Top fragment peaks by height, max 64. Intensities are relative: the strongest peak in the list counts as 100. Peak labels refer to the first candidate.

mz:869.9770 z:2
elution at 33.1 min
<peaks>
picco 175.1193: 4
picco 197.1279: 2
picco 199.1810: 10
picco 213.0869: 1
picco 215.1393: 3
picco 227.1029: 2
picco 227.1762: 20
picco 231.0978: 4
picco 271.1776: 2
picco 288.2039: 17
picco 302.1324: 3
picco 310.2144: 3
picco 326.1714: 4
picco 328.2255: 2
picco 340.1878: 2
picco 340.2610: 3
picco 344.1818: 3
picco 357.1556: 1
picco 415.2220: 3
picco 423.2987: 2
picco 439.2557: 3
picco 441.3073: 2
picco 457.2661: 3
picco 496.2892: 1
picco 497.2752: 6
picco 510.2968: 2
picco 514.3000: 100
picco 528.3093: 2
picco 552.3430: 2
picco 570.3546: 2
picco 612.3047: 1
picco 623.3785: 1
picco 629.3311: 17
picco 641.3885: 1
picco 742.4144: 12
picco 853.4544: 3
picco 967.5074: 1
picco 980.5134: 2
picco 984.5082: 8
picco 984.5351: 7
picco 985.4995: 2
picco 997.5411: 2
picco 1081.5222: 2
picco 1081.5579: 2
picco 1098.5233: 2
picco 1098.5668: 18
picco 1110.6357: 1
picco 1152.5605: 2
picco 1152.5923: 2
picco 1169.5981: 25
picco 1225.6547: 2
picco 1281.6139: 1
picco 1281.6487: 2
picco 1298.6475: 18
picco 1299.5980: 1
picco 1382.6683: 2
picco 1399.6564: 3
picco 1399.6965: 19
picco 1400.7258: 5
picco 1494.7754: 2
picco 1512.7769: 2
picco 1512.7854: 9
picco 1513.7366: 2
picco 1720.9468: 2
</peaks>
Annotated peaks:
y1 +R	175.12
y2 +L	288.20
y4 +PE	514.30
y5 +D	629.33
y6 +I	742.41
y8 +NQ	984.51
y9 +N	1098.57
y10 +A	1169.60
y11 +E	1298.65
y12 +T	1399.70
y13 +L	1512.78
b2 +IL	227.18
b3 +L	340.26
b4 +T	441.31
b5 +E	570.35
b6 +A	641.39
b9 +NNQ	997.54
b10 +I	1110.64
b11 +D	1225.65
y2-NH3	271.18
y4-H2O	496.29
y4-NH3	497.28
y5-NH3	612.30
y7-NH3	853.45
y8-NH3	967.51
y9-NH3	1081.52
y10-NH3	1152.56
y11-NH3	1281.61
y12-NH3	1382.67
y13-H2O	1494.78
b4-H2O	423.30
b5-H2O	552.34
b6-H2O	623.38
b9-NH3	980.51
a2	199.18
LT-H2O internal	197.13
DP internal	213.09
LT internal	215.14
PE internal	227.10
TE internal	231.10
LLT-H2O internal	310.21
IDP internal	326.17
LLT internal	328.23
PEL internal	340.19
LTE internal	344.18
NNQ internal	357.16
LTEA internal	415.22
LLTE internal	457.27
Possible peptides:
#1 ILLTEANNQIDPELR - secure, 99%
PTMs: none; Mass error: +7.7 ppm; Bonds covered: 11 of 14; Measured neutral mass: 1737.939 Da

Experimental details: The sample comes from Schistosoma haematobium. Conditions of this sample: strain: Egyptian strain. Peptides were generated by digestion with trypsin. The measurements were made on TripleTOF 5600.